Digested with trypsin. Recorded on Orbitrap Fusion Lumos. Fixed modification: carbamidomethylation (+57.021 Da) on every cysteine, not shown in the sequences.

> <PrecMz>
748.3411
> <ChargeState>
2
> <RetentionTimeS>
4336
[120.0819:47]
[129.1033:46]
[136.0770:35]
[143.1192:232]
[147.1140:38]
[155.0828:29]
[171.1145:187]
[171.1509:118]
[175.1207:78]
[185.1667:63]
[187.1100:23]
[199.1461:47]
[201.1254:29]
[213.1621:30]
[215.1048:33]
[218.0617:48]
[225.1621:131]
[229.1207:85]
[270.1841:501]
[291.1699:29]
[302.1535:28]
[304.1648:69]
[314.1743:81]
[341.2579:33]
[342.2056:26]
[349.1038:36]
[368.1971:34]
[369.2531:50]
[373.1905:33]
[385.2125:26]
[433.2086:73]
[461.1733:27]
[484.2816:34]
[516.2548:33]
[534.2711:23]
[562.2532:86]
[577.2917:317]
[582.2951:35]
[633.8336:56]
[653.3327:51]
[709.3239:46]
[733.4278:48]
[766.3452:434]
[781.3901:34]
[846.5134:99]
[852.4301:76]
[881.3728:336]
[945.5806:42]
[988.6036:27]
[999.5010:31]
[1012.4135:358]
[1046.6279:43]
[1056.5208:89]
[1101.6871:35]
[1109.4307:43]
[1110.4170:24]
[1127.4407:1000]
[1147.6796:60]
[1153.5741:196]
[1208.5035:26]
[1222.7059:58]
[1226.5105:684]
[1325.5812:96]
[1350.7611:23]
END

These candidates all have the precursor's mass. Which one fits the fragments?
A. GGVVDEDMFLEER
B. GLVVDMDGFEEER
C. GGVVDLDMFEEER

B, sequence GLVVDMDGFEEER.

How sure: very high
Peak labels:
y1 175.1207
y2 304.1648
y3 433.2086
y4 562.2532
y5 709.3239
y6 766.3452
y7 881.3728
y8 1012.4135
y9 1127.4407
y10 1226.5105
y11 1325.5812
b2 171.1145
b3 270.1841
b4 369.2531
b5 484.2816
y9-18 1109.4307
y9-17 1110.4170
y10-18 1208.5035
a2 143.1192
a4 341.2579
VV-28 internal 171.1509
LV-28 internal 185.1667
VD-28 internal 187.1100
VV internal 199.1461
LV internal 213.1621
VD internal 215.1048
VVD internal 314.1743
VDMD internal 461.1733
imm. F 120.0819